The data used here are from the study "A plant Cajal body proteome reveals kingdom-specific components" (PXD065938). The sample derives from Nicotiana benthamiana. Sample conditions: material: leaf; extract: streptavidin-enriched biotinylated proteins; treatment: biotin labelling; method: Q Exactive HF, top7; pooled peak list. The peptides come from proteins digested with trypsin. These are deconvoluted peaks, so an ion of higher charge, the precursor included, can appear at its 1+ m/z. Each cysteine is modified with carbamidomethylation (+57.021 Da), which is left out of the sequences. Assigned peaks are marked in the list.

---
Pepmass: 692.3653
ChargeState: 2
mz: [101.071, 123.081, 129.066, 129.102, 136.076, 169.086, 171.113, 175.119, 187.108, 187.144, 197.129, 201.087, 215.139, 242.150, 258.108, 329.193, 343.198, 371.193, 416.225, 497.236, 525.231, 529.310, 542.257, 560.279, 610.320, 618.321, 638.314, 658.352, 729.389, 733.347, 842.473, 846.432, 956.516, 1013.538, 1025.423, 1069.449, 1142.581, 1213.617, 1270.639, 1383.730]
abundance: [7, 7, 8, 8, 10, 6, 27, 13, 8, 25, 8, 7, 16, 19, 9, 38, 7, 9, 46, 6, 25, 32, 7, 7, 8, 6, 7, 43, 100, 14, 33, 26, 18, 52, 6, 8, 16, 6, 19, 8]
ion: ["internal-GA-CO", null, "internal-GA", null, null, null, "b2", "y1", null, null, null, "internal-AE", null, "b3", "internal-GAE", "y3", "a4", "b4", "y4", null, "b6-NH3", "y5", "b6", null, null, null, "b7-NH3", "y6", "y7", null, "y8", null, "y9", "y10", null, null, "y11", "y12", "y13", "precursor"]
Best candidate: IGAEGNLAELSPGR - 0.99
Modified residues: none
Theoretical neutral mass: 1382.7154 Da
Explained intensity: 77%
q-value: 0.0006
Neutral mass: 1382.716 Da